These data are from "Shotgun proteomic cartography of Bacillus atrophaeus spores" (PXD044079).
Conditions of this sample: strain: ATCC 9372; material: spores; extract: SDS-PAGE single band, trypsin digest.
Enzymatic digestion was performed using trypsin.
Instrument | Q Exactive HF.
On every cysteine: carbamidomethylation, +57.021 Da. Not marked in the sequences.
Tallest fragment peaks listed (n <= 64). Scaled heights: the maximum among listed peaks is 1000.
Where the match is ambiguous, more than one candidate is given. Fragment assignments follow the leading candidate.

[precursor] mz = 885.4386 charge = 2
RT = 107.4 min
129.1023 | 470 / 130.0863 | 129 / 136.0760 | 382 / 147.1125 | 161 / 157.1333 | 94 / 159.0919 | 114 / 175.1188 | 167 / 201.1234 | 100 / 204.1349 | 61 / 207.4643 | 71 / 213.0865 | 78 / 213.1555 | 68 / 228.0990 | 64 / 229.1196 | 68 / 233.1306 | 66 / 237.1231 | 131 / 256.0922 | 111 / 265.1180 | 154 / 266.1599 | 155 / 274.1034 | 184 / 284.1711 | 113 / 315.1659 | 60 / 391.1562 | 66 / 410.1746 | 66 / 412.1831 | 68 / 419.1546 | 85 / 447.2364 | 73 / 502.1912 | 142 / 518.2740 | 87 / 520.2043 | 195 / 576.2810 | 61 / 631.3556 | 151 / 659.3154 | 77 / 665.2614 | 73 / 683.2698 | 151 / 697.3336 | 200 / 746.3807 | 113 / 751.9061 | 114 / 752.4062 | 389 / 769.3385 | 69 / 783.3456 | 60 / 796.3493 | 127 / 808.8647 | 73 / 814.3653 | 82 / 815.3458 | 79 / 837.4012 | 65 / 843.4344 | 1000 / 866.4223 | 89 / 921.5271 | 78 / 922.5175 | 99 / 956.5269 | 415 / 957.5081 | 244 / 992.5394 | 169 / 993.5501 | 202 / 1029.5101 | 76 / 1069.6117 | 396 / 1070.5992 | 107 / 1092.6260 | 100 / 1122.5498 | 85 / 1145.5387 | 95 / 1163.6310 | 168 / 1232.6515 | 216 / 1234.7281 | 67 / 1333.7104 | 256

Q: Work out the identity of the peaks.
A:
| m/z | ion |
|---|---|
| 147.1125 | y1+ |
| 284.1711 | y2+ |
| 447.2364 | y3+ |
| 518.2740 | y4+ |
| 631.3556 | y5+ |
| 746.3807 | y6+ |
| 843.4344 | y7+ |
| 956.5269 | y8+ |
| 1069.6117 | y9+ |
| 1232.6515 | y10+ |
| 1333.7104 | y11+ |
| 274.1034 | b3+ |
| 814.3653 | b7+ |
| 129.1023 | y1-H2O+ |
| 130.0863 | y1-NH3+ |
| 266.1599 | y2-H2O+ |
| 256.0922 | b3-H2O+ |
| 419.1546 | b4-H2O+ |
| 520.2043 | b5-H2O+ |
| 683.2698 | b6-H2O+ |
| 796.3493 | b7-H2O+ |
| 201.1234 | int. DI-CO |
| 213.0865 | int. PD |
| 229.1196 | int. DI |
| 237.1231 | int. TY-CO |
| 265.1180 | int. TY |
| 697.3336 | int. PDIAYH |
| 136.0760 | Imm-Y |

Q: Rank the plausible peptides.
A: DGTYTYLLPDIAYHK (99%)

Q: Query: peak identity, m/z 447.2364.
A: At m/z 447.2364 the ion is y3+, which denotes the last 3 residues (YHK), charge 1+.

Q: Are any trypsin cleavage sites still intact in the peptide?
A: No site was missed.